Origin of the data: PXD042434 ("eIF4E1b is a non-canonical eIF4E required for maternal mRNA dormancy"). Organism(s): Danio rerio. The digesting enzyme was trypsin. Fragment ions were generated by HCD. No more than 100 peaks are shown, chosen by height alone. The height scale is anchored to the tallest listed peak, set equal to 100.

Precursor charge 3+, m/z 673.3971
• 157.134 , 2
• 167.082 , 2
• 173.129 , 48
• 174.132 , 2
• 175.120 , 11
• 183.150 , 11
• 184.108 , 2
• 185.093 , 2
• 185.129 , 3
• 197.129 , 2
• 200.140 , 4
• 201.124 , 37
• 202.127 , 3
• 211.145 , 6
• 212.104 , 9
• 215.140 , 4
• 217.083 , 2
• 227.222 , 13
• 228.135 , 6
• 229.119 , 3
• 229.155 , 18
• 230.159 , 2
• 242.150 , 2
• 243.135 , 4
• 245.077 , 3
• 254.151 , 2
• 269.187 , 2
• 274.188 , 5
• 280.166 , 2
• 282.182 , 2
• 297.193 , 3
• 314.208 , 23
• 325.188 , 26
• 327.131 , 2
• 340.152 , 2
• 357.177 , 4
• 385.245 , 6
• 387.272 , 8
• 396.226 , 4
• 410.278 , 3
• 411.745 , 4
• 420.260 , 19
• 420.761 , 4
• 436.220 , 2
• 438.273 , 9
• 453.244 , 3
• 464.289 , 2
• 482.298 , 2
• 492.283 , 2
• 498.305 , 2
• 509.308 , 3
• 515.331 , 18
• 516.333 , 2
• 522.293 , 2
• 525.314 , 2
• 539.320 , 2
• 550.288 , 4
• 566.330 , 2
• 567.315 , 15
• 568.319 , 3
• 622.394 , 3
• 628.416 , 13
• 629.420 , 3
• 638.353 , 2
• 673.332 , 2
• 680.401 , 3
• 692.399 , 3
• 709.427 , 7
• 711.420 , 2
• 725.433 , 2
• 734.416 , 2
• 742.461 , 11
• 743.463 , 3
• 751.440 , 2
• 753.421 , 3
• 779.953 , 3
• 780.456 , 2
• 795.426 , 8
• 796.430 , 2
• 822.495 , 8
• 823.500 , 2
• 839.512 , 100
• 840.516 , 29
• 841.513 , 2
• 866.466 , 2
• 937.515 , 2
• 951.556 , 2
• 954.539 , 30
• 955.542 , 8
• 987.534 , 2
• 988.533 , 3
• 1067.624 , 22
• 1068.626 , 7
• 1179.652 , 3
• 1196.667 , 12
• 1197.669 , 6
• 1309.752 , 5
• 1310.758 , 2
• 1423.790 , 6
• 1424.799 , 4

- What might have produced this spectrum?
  {"SLLAPLNLEIDPNIQIVR": 0.99}

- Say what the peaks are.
  175.120: y1+; 274.188: y2+; 387.272: y3+; 515.331: y4+; 628.416: y5+; 742.461: y6+; 839.512: y7+; 420.260: y7++; 954.539: y8+; 1067.624: y9+; 1196.667: y10+; 1309.752: y11+; 1423.790: y12+; 201.124: b2+; 314.208: b3+; 385.245: b4+; 482.298: b5+; 709.427: b7+; 951.556: b9+; 498.305: y4-NH3+; 725.433: y6-NH3+; 411.745: y7-NH3++; 937.515: y8-NH3+; 525.314: y9-H2O++; 464.289: b5-H2O+; 692.399: b7-NH3+; 173.129: a2+; 157.134: internal LA-CO; 183.150: internal PL-CO; 184.108: internal PN-CO; 185.129: internal LA; 200.140: internal LN-CO; 211.145: internal PL; 212.104: internal PN; 215.140: internal LE-CO; 228.135: internal LN; 229.119: internal ID; 242.150: internal IQ; 243.135: internal LE; 282.182: internal LAP; 325.188: internal PLN; 327.131: internal DPN; 357.177: internal NLE; 396.226: internal APLN; 438.273: internal PLNL; 453.244: internal PNIQ; 566.330: internal PNIQI; 567.315: internal PLNLE; 680.401: internal PLNLEI; 174.132: a2+ 13C; 202.127: b2+ 13C; 420.761: y7++ 13C; 516.333: y4+ 13C; 568.319: internal PLNLE 13C; 629.420: y5+ 13C; 743.463: y6+ 13C; 840.516: y7+ 13C; 841.513: y7+ 13C2; 955.542: y8+ 13C; 1068.626: y9+ 13C; 1197.669: y10+ 13C; 1310.758: y11+ 13C; 1424.799: y12+ 13C

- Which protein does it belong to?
  Keratin, type II cytoskeletal 8 (krt8, Q6NWF6), residues 95 to 112.

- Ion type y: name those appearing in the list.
  y1, y2, y3, y4, y5, y6, y7, y8, y9, y10, y11 and y12.

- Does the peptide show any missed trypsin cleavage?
  Zero missed sites.

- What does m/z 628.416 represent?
  m/z 628.416: y5+, the last 5 residues (IQIVR), charge 1+.